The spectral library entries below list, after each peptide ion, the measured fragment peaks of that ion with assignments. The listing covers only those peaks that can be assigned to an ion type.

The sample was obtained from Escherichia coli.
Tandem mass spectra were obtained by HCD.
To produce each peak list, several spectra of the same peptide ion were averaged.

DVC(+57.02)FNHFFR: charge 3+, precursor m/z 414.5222
87.056 <36> (imm. N),
88.040 <105> (a1),
110.072 <155> (imm. H),
112.087 <23> (imm. R-NH3),
120.081 <206> (imm. F),
133.043 <199> (imm. C(cam)),
158.092 <29> (y1-NH3),
175.119 <173> (y1),
187.108 <999> (a2),
197.092 <17> (b2-H2O),
215.103 <60> (b2),
252.109 <38> (NH internal),
280.111 <265> (C(+57.02)F-CO internal),
285.134 <30> (HF internal),
303.661 <67> (y4++),
305.160 <17> (y2-NH3),
308.106 <50> (C(+57.02)F internal),
322.187 <126> (y2),
352.168 <27> (y5-NH3++),
360.682 <38> (y5++),
422.149 <26> (C(+57.02)FN internal),
425.703 <32> (y6-NH3++),
434.217 <41> (y6++),
469.256 <201> (y3),
505.719 <74> (y7-NH3++),
514.233 <89> (y7++),
559.208 <18> (C(+57.02)FNH internal),
606.314 <148> (y4),
703.331 <37> (y5-NH3),
720.357 <173> (y5),
867.425 <40> (y6)
Certainty: 99%